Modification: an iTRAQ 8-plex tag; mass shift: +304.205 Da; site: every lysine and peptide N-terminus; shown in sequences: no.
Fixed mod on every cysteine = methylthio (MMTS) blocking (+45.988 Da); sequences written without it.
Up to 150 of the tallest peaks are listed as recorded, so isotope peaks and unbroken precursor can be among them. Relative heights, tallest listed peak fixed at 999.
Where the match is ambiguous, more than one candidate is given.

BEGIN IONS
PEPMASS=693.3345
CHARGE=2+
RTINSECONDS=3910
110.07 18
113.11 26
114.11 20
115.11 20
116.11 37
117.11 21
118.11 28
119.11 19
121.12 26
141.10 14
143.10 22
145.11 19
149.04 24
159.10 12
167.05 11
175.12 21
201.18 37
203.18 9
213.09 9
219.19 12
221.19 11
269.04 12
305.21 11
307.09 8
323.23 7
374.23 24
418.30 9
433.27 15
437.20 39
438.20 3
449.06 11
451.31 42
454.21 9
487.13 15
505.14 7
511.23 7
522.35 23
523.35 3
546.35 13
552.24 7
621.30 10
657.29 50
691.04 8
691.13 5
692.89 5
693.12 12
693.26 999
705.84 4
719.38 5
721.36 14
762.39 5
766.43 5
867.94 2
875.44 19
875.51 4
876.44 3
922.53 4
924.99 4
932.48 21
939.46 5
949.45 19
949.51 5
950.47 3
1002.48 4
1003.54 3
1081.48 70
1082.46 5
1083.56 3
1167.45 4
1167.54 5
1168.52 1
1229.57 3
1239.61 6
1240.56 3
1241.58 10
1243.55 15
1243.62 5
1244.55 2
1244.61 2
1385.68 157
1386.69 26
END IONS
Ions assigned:
- 175.12: y1 +R
- 437.20: y3 +LC
- 875.44: y7
- 932.48: y8 +G
- 454.21: b1 +C
- 511.23: b2 +G
- 721.36: b4 +PL
- 307.09: y2-NH3
- 113.11: reporter ion
- 114.11: reporter ion
- 115.11: reporter ion
- 116.11: reporter ion
- 117.11: reporter ion
- 118.11: reporter ion
- 119.11: reporter ion
- 121.12: reporter ion
- 438.20: y3 isotope
- 876.44: y7 isotope
Candidate peptides:
1. CGPLIDLCR - 90%
PTMs: only the fixed ones
Formula: C50[13C]7H100N15[15N]O15S4
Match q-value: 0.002
Order not fixed by the main ion series: P3-L4, I5-D6, L7-C8

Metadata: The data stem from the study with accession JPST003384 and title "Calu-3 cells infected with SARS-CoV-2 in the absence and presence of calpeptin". The analysed material came from Homo sapiens. Experimental condition: strain: Calu-3; material: cells. Proteolytic enzyme: trypsin. Instrument used: TripleTOF 5600.